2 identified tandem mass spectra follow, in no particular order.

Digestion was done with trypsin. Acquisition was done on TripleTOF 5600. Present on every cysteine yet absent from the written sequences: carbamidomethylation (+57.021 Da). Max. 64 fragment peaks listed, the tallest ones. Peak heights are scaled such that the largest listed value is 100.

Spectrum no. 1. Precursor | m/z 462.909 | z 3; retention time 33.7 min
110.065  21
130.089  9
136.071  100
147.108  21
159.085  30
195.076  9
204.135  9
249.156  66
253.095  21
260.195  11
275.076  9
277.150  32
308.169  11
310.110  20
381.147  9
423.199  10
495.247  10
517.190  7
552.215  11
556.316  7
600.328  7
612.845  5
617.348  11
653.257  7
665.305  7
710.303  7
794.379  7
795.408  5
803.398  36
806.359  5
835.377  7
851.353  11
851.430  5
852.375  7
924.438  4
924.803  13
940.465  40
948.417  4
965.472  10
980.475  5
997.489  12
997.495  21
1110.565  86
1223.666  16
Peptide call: YIIGHDAGNWLK (99%)
Modified residues: none
Matched intensity: 49%
Matched peaks:
110.065  21 [none]
130.089  9 [y1-NH3]
136.071  100 [none]
147.108  21 [none]
159.085  30 [none]
195.076  9 [none]
204.135  9 [none]
249.156  66 [a2]
253.095  21 [internal HD]
260.195  11 [y2]
275.076  9 [none]
277.150  32 [b2]
308.169  11 [internal IGH]
310.110  20 [none]
381.147  9 [none]
423.199  10 [internal IGHD]
495.247  10 [none]
517.190  7 [none]
552.215  11 [none]
556.316  7 [none]
600.328  7 [none]
612.845  5 [none]
617.348  11 [y5]
653.257  7 [none]
665.305  7 [none]
710.303  7 [none]
794.379  7 [none]
795.408  5 [none]
803.398  36 [y7]
806.359  5 [none]
835.377  7 [none]
851.353  11 [none]
851.430  5 [none]
852.375  7 [none]
924.438  4 [b9-NH3]
924.803  13 [none]
940.465  40 [y8]
948.417  4 [none]
965.472  10 [none]
980.475  5 [y9-NH3]
997.489  12 [y9]
997.495  21 [none]
1110.565  86 [y10]
1223.666  16 [y11]

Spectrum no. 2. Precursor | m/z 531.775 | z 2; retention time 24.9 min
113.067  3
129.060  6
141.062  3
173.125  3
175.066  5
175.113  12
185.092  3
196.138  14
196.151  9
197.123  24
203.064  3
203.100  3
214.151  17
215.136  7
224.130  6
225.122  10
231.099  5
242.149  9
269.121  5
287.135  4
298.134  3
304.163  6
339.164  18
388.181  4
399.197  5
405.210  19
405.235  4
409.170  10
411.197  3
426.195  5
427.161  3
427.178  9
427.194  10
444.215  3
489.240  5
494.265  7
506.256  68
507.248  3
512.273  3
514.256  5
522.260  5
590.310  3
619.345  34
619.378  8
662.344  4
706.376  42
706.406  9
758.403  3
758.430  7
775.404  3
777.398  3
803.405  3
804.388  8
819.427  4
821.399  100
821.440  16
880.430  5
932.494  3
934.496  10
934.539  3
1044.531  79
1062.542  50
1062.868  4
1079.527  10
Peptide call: QLDSITTER (99%)
Modified residues: none
Matched intensity: 54%
Matched peaks:
113.067  3 [none]
129.060  6 [none]
141.062  3 [none]
173.125  3 [none]
175.066  5 [none]
175.113  12 [none]
185.092  3 [none]
196.138  14 [none]
196.151  9 [none]
197.123  24 [none]
203.064  3 [none]
203.100  3 [none]
214.151  17 [none]
215.136  7 [none]
224.130  6 [none]
225.122  10 [b2-NH3]
231.099  5 [internal TE]
242.149  9 [b2]
269.121  5 [none]
287.135  4 [y2-NH3]
298.134  3 [none]
304.163  6 [y2]
339.164  18 [b3-H2O]
388.181  4 [y3-NH3]
399.197  5 [none]
405.210  19 [y3]
405.235  4 [none]
409.170  10 [none]
411.197  3 [y7++]
426.195  5 [b4-H2O]
427.161  3 [none]
427.178  9 [b4-NH3]
427.194  10 [none]
444.215  3 [b4]
489.240  5 [y4-NH3]
494.265  7 [none]
506.256  68 [y4]
507.248  3 [none]
512.273  3 [none]
514.256  5 [none]
522.260  5 [none]
590.310  3 [none]
619.345  34 [y5]
619.378  8 [none]
662.344  4 [none]
706.376  42 [y6]
706.406  9 [none]
758.403  3 [none]
758.430  7 [none]
775.404  3 [none]
777.398  3 [none]
803.405  3 [y7-H2O]
804.388  8 [y7-NH3]
819.427  4 [none]
821.399  100 [y7]
821.440  16 [none]
880.430  5 [none]
932.494  3 [none]
934.496  10 [y8]
934.539  3 [none]
1044.531  79 [none]
1062.542  50 [parent]
1062.868  4 [none]
1079.527  10 [none]